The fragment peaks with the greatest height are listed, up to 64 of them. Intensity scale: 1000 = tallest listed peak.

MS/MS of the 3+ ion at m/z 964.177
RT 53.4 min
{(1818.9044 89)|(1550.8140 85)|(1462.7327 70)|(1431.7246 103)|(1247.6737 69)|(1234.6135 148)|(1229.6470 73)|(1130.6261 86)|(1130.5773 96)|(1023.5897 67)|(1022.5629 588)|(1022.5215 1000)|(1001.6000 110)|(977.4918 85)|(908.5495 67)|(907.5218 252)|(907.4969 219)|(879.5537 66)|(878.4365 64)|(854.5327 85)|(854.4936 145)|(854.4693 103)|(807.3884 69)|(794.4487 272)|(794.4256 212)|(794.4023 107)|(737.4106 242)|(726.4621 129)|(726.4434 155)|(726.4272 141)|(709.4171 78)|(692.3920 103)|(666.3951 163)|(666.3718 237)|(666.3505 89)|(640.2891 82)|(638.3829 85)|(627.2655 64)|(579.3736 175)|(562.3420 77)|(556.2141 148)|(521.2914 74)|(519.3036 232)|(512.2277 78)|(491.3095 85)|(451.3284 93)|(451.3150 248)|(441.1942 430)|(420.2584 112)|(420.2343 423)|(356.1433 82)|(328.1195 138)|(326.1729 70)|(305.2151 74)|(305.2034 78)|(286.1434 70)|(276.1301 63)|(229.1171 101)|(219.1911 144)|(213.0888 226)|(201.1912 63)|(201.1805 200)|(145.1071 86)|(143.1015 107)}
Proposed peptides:
1. (itraq8)-DVFAGIDPDLDAQVEFGAFQK(itraq8) (99%)
Modifications: an iTRAQ 8-plex tag on the N-terminus and an iTRAQ 8-plex tag on K21 | Chemical formula: C118[13C]14H200N30[15N]2O40 | Bond coverage: 14 of 20 | Precursor neutral mass: 2889.509 Da
Peak assignments:
276.1301  int(FAG)
420.2343  b1
441.1942  int(IDPD)
451.3150  y1
491.3095  a2
519.3036  b2
562.3420  y2-NH3
579.3736  y2
638.3829  a3
640.2891  int(PDLDAQ)
666.3718  b3
709.4171  y3-NH3
726.4434  y3
737.4106  b4
794.4256  b5
854.4936  y5
907.5218  b6
1022.5629  b7
1130.6261  y7
1234.6135  b9
1462.7327  b11

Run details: The sample analysed here came from Arachis hypogaea. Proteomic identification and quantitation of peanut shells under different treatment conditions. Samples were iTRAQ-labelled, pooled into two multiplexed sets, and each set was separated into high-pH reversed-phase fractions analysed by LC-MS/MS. The sample: run type: fraction series; material: shell; extract: high-pH reversed-phase peptide fraction; itraq channels: mixed treatment conditions. Digestion enzyme: trypsin. The experiment used TripleTOF 5600 as its mass spectrometer.